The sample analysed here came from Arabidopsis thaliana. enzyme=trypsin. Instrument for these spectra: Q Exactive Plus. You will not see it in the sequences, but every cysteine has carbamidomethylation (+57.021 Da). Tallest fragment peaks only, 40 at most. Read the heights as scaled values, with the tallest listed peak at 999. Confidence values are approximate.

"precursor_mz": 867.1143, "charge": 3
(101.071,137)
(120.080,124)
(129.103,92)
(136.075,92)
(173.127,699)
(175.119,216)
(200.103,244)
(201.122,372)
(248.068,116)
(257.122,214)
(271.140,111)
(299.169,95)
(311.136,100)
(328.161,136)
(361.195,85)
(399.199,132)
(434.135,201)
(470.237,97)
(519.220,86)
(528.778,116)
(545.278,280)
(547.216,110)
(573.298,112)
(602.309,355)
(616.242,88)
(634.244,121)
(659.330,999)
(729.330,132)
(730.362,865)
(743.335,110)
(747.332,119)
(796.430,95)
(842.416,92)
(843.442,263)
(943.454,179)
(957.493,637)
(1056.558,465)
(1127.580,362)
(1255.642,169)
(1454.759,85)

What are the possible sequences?
1) TVSCADILTIAAQQAVNLAGGPSWR [99%]

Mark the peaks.
101.071 = imm. Q | 173.127 = a2 | 175.119 = y1 | 200.103 = int AQ | 201.122 = b2 | 248.068 = int SC | 257.122 = int QQ | 271.140 = int AAQ | 299.169 = int QAV | 328.161 = int AQQ | 361.195 = y2 | 399.199 = int AAQQ | 470.237 = y9-H2O 2+ | 519.220 = b5 | 528.778 = y10 2+ | 545.278 = y4 | 602.309 = y5 | 616.242 = b6-H2O | 634.244 = b6 | 659.330 = y6 | 729.330 = b7-H2O | 730.362 = y7 | 747.332 = b7 | 842.416 = b8-H2O | 843.442 = y8 | 943.454 = b9-H2O | 957.493 = y9 | 1056.558 = y10 | 1127.580 = y11 | 1255.642 = y12 | 1454.759 = y14

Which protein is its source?
Peroxidase 32 (PER32, Q9LHB9), residues 123 to 147 (not unique: other genes encoding it, 2).

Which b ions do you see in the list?
b2, b5, b6 and b7.

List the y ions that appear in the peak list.
y1, y2, y4, y5, y6, y7, y8, y9, y10, y11, y12 and y14.

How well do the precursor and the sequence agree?
The m/z calculates to 867.1148, so the error is -0.5 ppm.